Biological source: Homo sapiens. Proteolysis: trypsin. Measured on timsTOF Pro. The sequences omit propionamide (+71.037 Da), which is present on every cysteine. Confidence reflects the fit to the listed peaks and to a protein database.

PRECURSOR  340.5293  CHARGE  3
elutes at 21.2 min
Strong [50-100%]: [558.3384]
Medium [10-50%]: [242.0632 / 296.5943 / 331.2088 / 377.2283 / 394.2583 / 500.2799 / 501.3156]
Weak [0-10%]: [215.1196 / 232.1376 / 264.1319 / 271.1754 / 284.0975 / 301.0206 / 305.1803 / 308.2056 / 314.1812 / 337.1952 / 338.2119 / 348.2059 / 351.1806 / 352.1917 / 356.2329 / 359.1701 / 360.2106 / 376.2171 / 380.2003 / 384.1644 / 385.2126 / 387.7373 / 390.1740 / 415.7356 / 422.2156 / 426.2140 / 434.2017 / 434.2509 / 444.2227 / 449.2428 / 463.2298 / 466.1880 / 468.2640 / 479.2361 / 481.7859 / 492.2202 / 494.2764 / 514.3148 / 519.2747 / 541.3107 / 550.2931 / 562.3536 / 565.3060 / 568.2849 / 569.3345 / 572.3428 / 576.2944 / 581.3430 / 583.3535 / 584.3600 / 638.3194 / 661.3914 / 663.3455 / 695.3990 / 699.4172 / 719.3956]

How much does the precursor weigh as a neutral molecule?
A neutral mass of 1018.566 Da follows from (m/z − 1.00728) × 3.

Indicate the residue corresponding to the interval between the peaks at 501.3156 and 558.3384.
The interval measures 57.0228 and matches glycine (G), residue mass 57.0215.

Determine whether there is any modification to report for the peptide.
No, there is none to report.

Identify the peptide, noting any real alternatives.
GPGLHGGIVGR (confidence 99%)

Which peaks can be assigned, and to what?
y2 = 232.1376; y3-NH3 = 314.1812; y3 = 331.2088; y7²⁺ = 348.2059; y10²⁺ = 481.7859; y5 = 501.3156; b6 = 519.2747; y6-NH3 = 541.3107; y6 = 558.3384; b7 = 576.2944; y7 = 695.3990

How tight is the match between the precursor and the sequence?
Since the calculated m/z is 340.5297, the error works out to -1.1 ppm.

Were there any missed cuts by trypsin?
None present.